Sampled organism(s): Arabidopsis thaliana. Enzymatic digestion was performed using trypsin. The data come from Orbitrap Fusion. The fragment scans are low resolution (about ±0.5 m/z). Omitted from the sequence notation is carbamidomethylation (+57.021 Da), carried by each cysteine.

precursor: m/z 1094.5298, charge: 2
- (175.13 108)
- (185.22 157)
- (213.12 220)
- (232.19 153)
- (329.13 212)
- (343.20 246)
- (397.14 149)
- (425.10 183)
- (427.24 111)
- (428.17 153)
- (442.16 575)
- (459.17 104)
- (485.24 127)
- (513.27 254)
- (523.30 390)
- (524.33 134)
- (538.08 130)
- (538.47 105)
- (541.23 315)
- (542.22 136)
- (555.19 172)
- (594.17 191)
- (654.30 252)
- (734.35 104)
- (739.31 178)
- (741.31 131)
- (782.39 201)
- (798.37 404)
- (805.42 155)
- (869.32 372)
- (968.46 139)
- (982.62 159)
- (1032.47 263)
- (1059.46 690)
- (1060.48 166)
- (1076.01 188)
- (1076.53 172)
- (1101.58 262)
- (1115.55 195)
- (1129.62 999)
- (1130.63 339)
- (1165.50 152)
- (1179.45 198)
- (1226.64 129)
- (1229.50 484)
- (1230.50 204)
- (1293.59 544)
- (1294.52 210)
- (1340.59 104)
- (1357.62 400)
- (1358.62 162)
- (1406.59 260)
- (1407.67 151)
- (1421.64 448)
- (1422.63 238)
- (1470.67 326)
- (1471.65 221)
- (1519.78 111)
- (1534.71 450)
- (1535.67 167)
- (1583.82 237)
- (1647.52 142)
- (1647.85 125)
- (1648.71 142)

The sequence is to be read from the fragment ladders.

Precursor (2+) at m/z 1094.5298: neutral mass 2187.045 Da.

Reading the y ions from the C-terminus, with water plus a proton (19.018) as the start:
y1 175.13: +156.11 = R
y2 232.19: +57.06 = G
y? 523.30: +291.11 = possibly C(+57.02) + M, or K/Q + Y (order not shown)
y? 594.17: +70.87 = A
y? 741.31: +147.14 = F
y? 798.37: +57.06 = G
y? 869.32: +70.95 = A
y? 1032.47: +163.15 = Y
y? 1179.45: +146.98 = a mass that would fit F, or M(+15.99)
y? 1293.59: +114.14 = N
y? 1421.64: +128.05 = K/Q
y? 1534.71: +113.07 = L/I
y? 1647.52: +112.81 = L/I
Remainder from the last y ion to MH+: 540.53 = an unassigned stretch

From a start of one proton (1.007), the b ions read from the N-terminal end:
b2 213.12: +212.11 = possibly D + P, or L/I + V (order not shown)
b4 442.16: +229.04 = possibly D + N, or K/Q + T (order not shown)
b5 541.23: +99.07 = V
b6 654.30: +113.07 = L/I

These singly charged ions give only part of the sequence: {212.11}{229.04}VLL(K/Q)N{146.98}YAGFA{291.11}GR. L stands for leucine or isoleucine, which have the same mass.

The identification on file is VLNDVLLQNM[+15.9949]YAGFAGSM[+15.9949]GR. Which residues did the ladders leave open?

- VL: calculated 212.152, observed 212.11
- ND: calculated 229.070, observed 229.04
- M[+15.9949]: calculated 147.035, observed 146.98
- GSM[+15.9949]: calculated 291.089, observed 291.11
The peptide's calculated mass is 2187.045 Da.

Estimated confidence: very high
Interpreted peaks:
- 175.13: y1
- 232.19: y2
- 523.30: y5
- 594.17: y6
- 741.31: y7
- 798.37: y8
- 869.32: y9
- 1032.47: y10
- 1179.45: y11
- 1293.59: y12
- 1421.64: y13
- 1534.71: y14
- 1647.52: y15
- 213.12: b2
- 442.16: b4
- 541.23: b5
- 654.30: b6
- 425.10: b4-17
- 185.22: a2
- 513.27: a5
- 542.22: b5+i
- 1294.52: y12+i
- 1422.63: y13+i
- 1535.67: y14+i